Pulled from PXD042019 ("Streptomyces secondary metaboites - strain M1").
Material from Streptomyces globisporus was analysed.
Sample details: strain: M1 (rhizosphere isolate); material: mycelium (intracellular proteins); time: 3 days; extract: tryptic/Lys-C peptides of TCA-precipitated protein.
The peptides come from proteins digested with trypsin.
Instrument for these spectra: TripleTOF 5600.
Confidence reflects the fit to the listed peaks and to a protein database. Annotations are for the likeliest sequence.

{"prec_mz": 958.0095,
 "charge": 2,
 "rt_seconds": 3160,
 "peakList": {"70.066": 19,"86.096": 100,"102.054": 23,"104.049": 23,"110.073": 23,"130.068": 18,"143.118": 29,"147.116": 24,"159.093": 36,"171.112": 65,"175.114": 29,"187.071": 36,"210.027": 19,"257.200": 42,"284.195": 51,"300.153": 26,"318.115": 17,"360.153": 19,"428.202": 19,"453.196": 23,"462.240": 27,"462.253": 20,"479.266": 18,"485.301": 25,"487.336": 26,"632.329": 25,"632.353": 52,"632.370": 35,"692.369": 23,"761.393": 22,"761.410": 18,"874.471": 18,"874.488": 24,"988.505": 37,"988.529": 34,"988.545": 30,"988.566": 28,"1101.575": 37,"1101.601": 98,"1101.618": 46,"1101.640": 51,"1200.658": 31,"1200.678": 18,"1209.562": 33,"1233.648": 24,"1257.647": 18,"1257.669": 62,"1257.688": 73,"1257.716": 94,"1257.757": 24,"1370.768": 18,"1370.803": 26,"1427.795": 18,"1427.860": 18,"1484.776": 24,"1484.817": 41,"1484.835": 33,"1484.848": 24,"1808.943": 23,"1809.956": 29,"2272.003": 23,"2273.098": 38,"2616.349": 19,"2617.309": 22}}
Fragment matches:
imm(L/I)	86.096
imm(E)	102.054
a(2)	143.118
imm(W)	159.093
b(2)	171.112
b(3)	300.153
y(3)	462.240
y(5)	632.353
y(6)	761.393
y(7)	874.471
y(8)	988.529
y(9)	1101.601
y(10)	1200.678
y(11)	1257.688
y(12)	1370.768
y(13)	1427.795
y(14)	1484.817
Peptide: IGEMGGLGVLNLEGLWTR (high)
Calculated mass: 1914.0033 Da
Matched intensity: 34%
Bonds covered: 13 of 17
Observed mass: 1914.004 Da